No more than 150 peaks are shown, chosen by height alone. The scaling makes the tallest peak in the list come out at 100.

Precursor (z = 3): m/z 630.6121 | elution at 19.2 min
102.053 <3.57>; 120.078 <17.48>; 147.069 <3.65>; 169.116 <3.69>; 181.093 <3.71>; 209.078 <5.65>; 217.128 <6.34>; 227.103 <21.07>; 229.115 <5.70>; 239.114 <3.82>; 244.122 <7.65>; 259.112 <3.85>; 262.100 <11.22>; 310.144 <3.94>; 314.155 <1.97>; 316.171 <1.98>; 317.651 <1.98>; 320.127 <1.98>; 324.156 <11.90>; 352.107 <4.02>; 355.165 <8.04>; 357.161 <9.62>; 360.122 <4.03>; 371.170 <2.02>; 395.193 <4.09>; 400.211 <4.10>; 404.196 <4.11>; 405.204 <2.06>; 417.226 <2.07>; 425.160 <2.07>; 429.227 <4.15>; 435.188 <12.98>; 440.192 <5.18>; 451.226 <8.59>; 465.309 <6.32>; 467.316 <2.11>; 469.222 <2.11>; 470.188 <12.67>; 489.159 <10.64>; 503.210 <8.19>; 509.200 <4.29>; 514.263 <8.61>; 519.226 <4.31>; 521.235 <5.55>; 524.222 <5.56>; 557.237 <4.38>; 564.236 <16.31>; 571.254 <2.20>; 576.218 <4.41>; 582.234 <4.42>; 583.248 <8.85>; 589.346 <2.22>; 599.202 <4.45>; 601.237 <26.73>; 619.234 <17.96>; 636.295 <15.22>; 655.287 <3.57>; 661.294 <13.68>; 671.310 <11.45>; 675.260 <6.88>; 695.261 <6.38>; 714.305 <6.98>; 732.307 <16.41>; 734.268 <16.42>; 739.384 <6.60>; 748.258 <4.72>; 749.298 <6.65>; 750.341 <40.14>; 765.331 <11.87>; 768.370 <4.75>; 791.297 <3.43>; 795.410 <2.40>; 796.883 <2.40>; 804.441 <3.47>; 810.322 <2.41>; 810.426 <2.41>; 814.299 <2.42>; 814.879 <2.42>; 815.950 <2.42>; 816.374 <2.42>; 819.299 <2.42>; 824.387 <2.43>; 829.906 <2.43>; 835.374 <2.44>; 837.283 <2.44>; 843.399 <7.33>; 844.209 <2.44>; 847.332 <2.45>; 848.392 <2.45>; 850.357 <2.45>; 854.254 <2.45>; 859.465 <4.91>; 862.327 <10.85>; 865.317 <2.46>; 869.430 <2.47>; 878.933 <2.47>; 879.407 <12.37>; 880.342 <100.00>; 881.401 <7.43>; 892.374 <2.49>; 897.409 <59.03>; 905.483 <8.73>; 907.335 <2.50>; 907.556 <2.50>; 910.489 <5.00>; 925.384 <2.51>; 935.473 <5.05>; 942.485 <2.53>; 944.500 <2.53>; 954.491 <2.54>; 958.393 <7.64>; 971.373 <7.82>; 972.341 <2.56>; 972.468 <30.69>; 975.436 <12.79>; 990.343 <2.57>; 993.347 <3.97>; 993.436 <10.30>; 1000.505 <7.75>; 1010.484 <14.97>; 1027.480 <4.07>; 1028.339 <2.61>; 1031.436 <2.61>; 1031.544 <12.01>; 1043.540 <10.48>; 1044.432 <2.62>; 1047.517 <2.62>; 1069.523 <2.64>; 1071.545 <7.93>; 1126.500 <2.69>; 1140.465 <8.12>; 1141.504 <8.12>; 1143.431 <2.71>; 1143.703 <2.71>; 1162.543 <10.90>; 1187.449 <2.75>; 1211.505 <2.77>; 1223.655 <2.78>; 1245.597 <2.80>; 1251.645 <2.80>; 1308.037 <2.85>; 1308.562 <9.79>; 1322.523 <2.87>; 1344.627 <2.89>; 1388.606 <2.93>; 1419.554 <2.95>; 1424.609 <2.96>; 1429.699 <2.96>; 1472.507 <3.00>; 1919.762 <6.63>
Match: EPEPEPAFIDEDKMDQ
Confidence in the match: very high
Mods: none
Formula: C81H120N18O32S
Precursor error: +5.7 ppm
Explained intensity: 45%
Bonds covered: 9 of 15
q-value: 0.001
Measured neutral mass: 1888.814 Da
Peak assignments:
  262.100 y2
  521.235 y4
  765.331 y6
  880.342 y7
  993.436 y8
  1140.465 y9
  1211.505 y10
  1308.562 y11
  227.103 b2
  582.234 b5
  750.341 b7
  897.409 b8
  1010.484 b9
  814.879 b14++
  503.210 y4-H2O
  619.234 y5-NH3
  748.258 y6-NH3
  862.327 y7-H2O
  975.436 y8-H2O
  1419.554 y12-H2O
  435.188 b4-H2O
  564.236 b5-H2O
  661.294 b6-H2O
  732.307 b7-H2O
  879.407 b8-H2O
  102.053 a1
  229.115 ID internal
  316.171 PAF internal
  324.156 PEP internal
  395.193 PEPA internal
  120.078 immonium F

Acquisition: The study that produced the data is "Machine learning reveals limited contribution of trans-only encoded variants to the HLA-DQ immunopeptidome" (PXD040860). Organism of origin: Homo sapiens. Conditions of this sample: run type: fraction series; strain: IHW09093; material: HLA-homozygous B lymphoblastoid cells; medium: RPMI with 15% fetal bovine serum and sodium pyruvate; extract: HLA-DQ-bound peptides (SPVL3 antibody affinity eluate); fraction: RP-HPLC fraction 20. The analysis was done without digesting the sample with a protease. The measurements were made on TripleTOF 5600.